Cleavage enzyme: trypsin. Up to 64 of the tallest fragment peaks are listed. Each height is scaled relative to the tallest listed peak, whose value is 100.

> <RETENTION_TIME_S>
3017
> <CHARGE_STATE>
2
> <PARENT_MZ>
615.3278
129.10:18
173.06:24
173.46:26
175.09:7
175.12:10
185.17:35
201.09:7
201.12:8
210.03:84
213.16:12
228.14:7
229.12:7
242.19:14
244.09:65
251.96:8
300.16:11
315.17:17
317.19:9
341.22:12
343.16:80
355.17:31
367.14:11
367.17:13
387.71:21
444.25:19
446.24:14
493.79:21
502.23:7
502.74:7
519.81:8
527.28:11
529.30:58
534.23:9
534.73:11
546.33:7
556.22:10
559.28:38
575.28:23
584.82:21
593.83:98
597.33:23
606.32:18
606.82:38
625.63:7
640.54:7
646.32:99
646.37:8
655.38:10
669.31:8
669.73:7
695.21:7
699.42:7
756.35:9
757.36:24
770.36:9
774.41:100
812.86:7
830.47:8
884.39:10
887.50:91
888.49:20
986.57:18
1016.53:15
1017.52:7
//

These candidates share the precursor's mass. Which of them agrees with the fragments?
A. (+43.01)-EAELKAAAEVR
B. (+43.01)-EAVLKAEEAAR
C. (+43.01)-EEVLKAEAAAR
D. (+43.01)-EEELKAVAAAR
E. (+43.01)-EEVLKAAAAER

Candidate B: (+43.01)-EAVLKAEEAAR.

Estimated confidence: 0.90
Peak annotations: y1 175.12 | y3 317.19 | y4 446.24 | y5 575.28 | y6 646.32 | y7 774.41 | y7 2+ 387.71 | y8 887.50 | y8 2+ 444.25 | y9 986.57 | y9 2+ 493.79 | y10 2+ 529.30 | b1 173.06 | b2 244.09 | b3 343.16 | b6 655.38 | a3 315.17 | p-H2O 2+ 606.32 | p-NH3 2+ 606.82 | internal VL-CO 185.17 | internal AE 201.09 | internal VL 213.16 | internal LK 242.19